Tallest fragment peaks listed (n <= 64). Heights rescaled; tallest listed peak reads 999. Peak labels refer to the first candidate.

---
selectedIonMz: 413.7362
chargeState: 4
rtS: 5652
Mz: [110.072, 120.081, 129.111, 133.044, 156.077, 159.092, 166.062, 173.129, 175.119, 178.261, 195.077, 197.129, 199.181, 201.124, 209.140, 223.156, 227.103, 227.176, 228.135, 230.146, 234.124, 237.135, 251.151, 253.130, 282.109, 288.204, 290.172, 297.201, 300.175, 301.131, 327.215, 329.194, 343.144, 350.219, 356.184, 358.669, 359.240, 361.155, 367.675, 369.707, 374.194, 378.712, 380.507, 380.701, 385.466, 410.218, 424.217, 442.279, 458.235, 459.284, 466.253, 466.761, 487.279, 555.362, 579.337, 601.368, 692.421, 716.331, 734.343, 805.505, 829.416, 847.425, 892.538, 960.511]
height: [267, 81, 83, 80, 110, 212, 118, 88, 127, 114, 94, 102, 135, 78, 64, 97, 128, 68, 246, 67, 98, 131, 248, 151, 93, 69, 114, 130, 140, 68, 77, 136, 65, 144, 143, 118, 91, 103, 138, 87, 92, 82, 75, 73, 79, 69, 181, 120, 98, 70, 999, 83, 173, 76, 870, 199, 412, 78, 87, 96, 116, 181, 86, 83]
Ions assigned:
mz,ion
466.253,y4
579.337,y5
692.421,y6
110.072,H immonium
251.151,b2
847.425,b7
424.217,b7++
487.279,b4
253.130,y2
350.219,b3
199.181,internal LL-CO
237.135,internal HV
829.416,b7-H2O
290.172,y5++
156.077,y1
361.155,internal IC(cam)S
223.156,a2
805.505,y7
374.194,internal HVH
173.129,internal SL-CO
892.538,y8
960.511,b8
133.044,C(cam) immonium
385.466,y13++++
201.124,internal SL
327.215,internal LGR
380.701,b6++
459.284,a4
227.176,internal LL
343.144,internal IC(cam)S-H2O
209.140,internal HV-CO
Candidate peptides:
1. LHVHIC(cam)SLLLGRPH	0.99
Mods: carbamidomethylation on C6
Calculated monoisotopic mass: 1650.9140 Da
Source protein: Exopolysaccharide polymerization protein (pssK, Q2K5A5)
Protein positions: 274-287
Cleavage: one end was not made by the enzyme
Order not shown by the fragments: I5-C6, G11-R12

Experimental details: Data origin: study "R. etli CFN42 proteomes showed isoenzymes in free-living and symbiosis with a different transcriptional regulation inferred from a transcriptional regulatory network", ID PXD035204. Organism of origin: Rhizobium etli CFN 42. Comparative proteomics of Rhizobium etli CFN42 grown free-living for 6 h in ammonium-succinate minimal medium versus bacteroids isolated from Phaseolus vulgaris nodules at 18 days post-inoculation. Protein profiles were used to identify condition-specific isoenzymes and to infer transcriptional regulatory networks for each state. Conditions of this sample: strain: CFN42; material: free-living cells; setting: free-living culture; time: 6 h growth; medium: minimal medium with ammonium chloride and succinate. Protein cleavage by trypsin. The instrument was LTQ, and the fragmentation method was HCD.